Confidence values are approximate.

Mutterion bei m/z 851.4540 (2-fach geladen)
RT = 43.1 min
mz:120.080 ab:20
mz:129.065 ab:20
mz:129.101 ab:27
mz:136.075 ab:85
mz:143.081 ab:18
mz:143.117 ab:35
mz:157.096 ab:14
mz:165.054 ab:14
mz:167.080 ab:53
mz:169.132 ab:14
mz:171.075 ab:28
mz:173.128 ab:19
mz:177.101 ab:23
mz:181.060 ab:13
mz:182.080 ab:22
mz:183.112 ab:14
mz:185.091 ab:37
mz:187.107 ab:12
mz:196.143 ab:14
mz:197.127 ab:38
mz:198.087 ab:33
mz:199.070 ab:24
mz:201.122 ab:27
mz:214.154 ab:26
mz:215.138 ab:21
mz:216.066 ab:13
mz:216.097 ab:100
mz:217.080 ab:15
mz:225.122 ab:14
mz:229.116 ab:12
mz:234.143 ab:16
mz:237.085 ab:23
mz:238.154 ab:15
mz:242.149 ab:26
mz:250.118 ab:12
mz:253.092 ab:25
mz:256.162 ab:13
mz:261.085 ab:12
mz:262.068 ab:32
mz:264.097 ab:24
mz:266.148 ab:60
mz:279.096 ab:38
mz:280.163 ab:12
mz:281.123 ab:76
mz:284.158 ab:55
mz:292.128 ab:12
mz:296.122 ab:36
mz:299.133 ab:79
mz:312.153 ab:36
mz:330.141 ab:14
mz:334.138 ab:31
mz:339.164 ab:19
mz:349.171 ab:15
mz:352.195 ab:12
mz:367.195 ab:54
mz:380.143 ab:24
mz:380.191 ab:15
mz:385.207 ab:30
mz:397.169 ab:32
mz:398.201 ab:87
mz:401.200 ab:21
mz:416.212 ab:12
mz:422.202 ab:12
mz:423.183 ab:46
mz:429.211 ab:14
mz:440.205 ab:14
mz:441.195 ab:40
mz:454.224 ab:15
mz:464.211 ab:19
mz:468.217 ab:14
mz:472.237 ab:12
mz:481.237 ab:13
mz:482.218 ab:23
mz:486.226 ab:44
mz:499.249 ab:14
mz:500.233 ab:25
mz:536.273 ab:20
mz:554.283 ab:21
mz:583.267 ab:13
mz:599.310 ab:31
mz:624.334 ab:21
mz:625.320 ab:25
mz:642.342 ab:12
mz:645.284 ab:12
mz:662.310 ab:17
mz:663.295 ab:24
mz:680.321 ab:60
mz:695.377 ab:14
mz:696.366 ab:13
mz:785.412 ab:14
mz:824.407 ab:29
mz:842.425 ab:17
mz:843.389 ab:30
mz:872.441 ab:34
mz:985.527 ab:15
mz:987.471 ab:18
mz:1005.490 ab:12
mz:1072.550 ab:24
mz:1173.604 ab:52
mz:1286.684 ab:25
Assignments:
y2	234.143
y3	349.171
y4	486.226
y5	599.310
y7	785.412
y8	872.441
y9	985.527
y10	1072.550
y11	1173.604
y12	1286.684
b2	216.097
b4	416.212
y1-H2O	129.101
y4-H2O	468.217
b2-H2O	198.087
b3-H2O	299.133
b4-H2O	398.201
Best match: (cam)-GTTVITSLSSVLHDSK
ID confidence: favoured, 65%
Runners-up: another sequence or form (outside chance, 35%)
Neutral mass: 1700.893 Da

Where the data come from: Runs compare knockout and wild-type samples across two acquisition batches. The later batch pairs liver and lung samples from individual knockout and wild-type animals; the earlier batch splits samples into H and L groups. Proteins were subjected to digestion with trypsin. The experiment used HCD for fragmentation.